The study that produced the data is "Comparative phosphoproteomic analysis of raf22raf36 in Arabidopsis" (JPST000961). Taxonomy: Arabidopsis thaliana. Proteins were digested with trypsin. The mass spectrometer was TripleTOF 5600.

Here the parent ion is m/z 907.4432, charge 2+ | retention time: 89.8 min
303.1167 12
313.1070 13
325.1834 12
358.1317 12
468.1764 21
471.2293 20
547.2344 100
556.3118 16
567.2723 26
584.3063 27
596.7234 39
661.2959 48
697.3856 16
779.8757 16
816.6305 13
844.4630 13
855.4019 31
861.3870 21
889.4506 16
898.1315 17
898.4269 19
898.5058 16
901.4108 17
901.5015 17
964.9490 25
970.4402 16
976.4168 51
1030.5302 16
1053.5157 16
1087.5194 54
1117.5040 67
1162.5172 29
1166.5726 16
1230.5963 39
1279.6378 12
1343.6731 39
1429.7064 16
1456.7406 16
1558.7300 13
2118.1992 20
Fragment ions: {"855.4019": "y7", "970.4402": "y8 +D", "1117.5040": "y9 +F", "1230.5963": "y10 +I", "1343.6731": "y11 +L", "1456.7406": "y12 +L", "358.1317": "b4", "584.3063": "b6 +LL", "697.3856": "b7 +I", "844.4630": "b8 +F", "567.2723": "b6-NH3", "556.3118": "a6", "898.4269": "precursor-H2O(2+)"}
Proposed peptide: DNGALLIFDEVM(+15.99)TGFR (confidence 90%)
Modifications: oxidation on M12 | Precursor error: +0.1 ppm | Matched intensity: 33% | Cleavages seen: 6 of 15 | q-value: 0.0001 | Residues the ladder does not order: D1-A4, E10-R16